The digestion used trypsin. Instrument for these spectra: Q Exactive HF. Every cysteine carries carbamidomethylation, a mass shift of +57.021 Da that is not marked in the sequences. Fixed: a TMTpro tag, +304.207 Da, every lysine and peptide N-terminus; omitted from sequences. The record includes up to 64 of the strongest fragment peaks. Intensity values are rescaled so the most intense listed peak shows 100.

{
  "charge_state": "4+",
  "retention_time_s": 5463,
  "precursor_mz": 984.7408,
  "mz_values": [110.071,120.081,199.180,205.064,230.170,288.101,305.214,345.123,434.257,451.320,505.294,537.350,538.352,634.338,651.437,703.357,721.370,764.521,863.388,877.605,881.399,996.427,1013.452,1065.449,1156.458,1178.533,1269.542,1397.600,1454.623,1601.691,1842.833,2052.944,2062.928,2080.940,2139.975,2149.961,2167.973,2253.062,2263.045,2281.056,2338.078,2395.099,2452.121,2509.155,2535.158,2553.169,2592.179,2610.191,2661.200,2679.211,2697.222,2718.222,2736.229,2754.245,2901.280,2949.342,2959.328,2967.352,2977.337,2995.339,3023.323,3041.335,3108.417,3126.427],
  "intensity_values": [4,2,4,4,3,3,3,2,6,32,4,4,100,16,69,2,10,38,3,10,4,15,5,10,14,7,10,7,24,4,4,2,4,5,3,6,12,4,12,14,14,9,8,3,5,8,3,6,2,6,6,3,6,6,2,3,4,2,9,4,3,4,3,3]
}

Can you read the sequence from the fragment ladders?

Neutral mass 3934.934 Da (precursor m/z 984.7408, 4+).

y ions: C-terminus first, starting mass water plus a proton (19.018):
y1 451.320: +432.302 = K(+304.21)
y2 538.352: +87.032 = S
y3 651.437: +113.085 = L/I
y4 764.521: +113.084 = L/I
y5 877.605: +113.084 = L/I
Last y ion to MH+: 3058.34 = a stretch that the mass alone does not identify

From a start of one proton (1.007), the b ions read from the N-terminal end:
b1 434.257: +433.250 = E with the terminal +304.21
b2 505.294: +71.037 = A
b3 634.338: +129.044 = E
b4 721.370: +87.032 = S
b5 881.399: +160.029 = C(+57.02)
b6 996.427: +115.028 = D
b7 1156.458: +160.031 = C(+57.02)
b8 1269.542: +113.084 = L/I
b9 1397.600: +128.058 = Q
b10 1454.623: +57.023 = G
b11 1601.691: +147.068 = F
b13 1842.833: +241.142 = a mass that would fit L/I + Q
b15 2080.940: +238.107 = a mass that would fit H + T
b16 2167.973: +87.033 = S
b17 2281.056: +113.083 = L/I
b18 2338.078: +57.022 = G
b19 2395.099: +57.021 = G
b20 2452.121: +57.022 = G
b21 2553.169: +101.048 = T
b22 2610.191: +57.022 = G
b23 2697.222: +87.031 = S
b24 2754.245: +57.023 = G
b25 2901.280: +147.035 = M(+15.99)

The complement of y 877.605 lies 158.06 from b 2901.280: a mass that would fit A + S, or G + T

Sequence with mass gaps: EAESCDCLQGF[241.142 Da][238.107 Da]SLGGGTGSGM[+15.9949][158.06 Da]LLLSK. Read L as L or I.

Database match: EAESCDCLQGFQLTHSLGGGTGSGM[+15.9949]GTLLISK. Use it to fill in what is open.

241.142: QL, 241.143 by calculation
238.107: TH, 238.107 by calculation
158.06: GT, 158.069 by calculation
Whole peptide: calculated 3934.936 Da, measured 3934.934.

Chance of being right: 99%
Ions assigned: 538.352 = y2; 651.437 = y3; 764.521 = y4; 451.320 = y1; 1454.623 = b10; 634.338 = b3; 996.427 = b6; 2281.056 = b17; 1156.458 = b7; 2338.078 = b18; 2167.973 = b16; 2263.045 = b17-H2O; 1269.542 = b8; 877.605 = y5; 721.370 = b4; 2395.099 = b19; 2452.121 = b20; 2553.169 = b21; 1397.600 = b9; 2149.961 = b16-H2O; 434.257 = b1; 2754.245 = b24; 2697.222 = b23; 2736.229 = b24-H2O; 2679.211 = b23-H2O; 2610.191 = b22; 2535.158 = b21-H2O; 2080.940 = b15; 505.294 = b2; 881.399 = b5; 1601.691 = b11; 2062.928 = b15-H2O; 3041.335 = b27-H2O; 2995.339 = b27-CH4SO; 2253.062 = a17; 205.064 = int GM[+15.9949]; 1842.833 = b13; 110.071 = imm. H; 863.388 = b5-H2O; 2592.179 = b22-H2O; 3108.417 = b28-CH4SO; 305.214 = intact tag; 2139.975 = a16; 2901.280 = b25; 2052.944 = a15; 703.357 = b4-H2O; 120.081 = imm. F